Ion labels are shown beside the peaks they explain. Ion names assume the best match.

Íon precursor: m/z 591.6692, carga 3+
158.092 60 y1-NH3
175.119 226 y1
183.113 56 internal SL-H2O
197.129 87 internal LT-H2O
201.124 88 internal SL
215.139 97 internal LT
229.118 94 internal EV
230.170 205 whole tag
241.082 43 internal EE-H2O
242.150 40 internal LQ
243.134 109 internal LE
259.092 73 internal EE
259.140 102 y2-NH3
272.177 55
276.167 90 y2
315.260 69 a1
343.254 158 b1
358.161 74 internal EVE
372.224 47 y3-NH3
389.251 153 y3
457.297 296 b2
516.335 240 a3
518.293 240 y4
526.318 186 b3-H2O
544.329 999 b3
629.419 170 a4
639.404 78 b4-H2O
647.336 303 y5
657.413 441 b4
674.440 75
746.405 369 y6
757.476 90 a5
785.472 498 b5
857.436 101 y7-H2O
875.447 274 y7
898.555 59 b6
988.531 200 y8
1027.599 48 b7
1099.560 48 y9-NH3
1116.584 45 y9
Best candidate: [+229.1629]-INSLQLEVEELTR (99%)
Mods: a TMT 6/10/11-plex tag on the N-terminus
Elemental formula: C74[13C]4H134N19[15N]O26
Calculated mass: 1771.9883 Da
Backbone bonds with an ion: 12 of 12
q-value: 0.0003
Neutral mass: 1771.986 Da
Residues the ladder does not order: none

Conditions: The sample was sourced from Homo sapiens. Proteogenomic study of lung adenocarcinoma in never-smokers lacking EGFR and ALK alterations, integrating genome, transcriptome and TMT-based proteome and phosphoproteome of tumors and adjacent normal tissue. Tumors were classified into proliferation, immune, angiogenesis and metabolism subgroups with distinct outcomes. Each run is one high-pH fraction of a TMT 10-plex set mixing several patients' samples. Recorded for this sample: material: lung tissue; clinical group: never-smoker lung adenocarcinoma without EGFR or ALK alteration; extract: tryptic peptides, high-pH reversed-phase fraction, global proteome; fraction: 15. Enzymatic digestion was performed using trypsin. Mass spectrometer Q Exactive, fragmentation HCD.